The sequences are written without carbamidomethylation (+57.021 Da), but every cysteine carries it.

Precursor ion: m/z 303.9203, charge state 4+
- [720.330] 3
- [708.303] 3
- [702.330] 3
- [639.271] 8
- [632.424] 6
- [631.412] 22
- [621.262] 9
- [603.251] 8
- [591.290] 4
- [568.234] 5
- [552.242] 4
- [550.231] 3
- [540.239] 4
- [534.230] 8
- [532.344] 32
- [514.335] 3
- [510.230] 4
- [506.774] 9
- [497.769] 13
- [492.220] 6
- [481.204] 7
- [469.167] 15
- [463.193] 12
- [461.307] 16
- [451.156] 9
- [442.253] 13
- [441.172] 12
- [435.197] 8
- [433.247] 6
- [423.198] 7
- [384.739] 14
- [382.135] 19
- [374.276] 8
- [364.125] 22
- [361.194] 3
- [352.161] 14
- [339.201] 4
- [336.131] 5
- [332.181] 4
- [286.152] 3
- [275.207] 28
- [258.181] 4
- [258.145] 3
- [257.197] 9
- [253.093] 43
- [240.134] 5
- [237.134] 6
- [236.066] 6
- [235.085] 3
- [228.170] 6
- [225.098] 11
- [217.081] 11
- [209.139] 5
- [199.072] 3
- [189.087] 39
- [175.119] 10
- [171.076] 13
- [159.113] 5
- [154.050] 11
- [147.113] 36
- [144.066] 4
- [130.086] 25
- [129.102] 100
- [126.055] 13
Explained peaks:
129.102: y1-H2O
147.113: y1
532.344: y5
275.207: y2
130.086: y1-NH3
364.125: internal EDH-H2O
631.412: y6
382.135: internal EDH
461.307: y4
469.167: internal SEDH
384.739: y7++
352.161: internal DHV
442.253: y8++
497.769: y9-H2O++
506.774: y9++
257.197: y2-H2O
374.276: y3
423.198: internal DHVA
481.204: internal EDHV
433.247: y8-H2O++
240.134: internal VAS-H2O
258.181: y2-NH3
514.335: y5-H2O
258.145: internal VAS
Best match: ISEDHVASVKK - 99%
Cleavages seen: 9 of 10 | Order not fixed by the main ion series: I1-S2

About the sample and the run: The sample was sourced from Homo sapiens. Conditions of this sample: clinical group: histologically normal; time: fetal; material: gut; extract: basic reversed-phase peptide fractionation; method: basic reversed-phase fractionation, LTQ Orbitrap Elite; fraction: 20. Fragmentation was carried out by HCD.